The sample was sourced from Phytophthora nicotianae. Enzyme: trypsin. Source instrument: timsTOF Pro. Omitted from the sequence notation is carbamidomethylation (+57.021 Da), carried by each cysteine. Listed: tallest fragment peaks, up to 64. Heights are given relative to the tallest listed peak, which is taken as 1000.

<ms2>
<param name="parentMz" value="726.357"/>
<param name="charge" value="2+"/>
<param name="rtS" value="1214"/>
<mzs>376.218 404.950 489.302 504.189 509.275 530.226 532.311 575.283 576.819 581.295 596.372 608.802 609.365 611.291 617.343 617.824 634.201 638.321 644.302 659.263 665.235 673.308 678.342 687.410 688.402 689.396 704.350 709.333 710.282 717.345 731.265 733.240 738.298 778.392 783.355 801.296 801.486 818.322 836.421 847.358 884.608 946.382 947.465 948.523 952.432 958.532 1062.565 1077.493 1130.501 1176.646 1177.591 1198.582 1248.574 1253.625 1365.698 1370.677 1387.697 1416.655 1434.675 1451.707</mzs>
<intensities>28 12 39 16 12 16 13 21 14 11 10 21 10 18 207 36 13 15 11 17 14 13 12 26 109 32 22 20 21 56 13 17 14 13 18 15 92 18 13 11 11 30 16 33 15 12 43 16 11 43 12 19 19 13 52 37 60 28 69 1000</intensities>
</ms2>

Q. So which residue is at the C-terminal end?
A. Lysine, symbol K.

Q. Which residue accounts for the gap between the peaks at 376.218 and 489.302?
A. The residue mass of leucine or isoleucine (L/I) is 113.084, which matches the gap of 113.084.

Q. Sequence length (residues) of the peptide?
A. Number of residues: 15.

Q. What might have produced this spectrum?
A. {"SMGNNM(+15.99)LAGALATGK": "99%"}

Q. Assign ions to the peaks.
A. 1451.71 [precursor], 688.40 [y8], 801.49 [y9], 717.35 [precursor-18^2], 1062.57 [y11], 489.30 [y5], 948.52 [y10], 946.38 [b10-17], 376.22 [y4], 608.80 [y13-17^2], 1248.57 [b13], 818.32 [b8-17], 504.19 [b5], 634.20 [b6-17], 1130.50 [b12-17]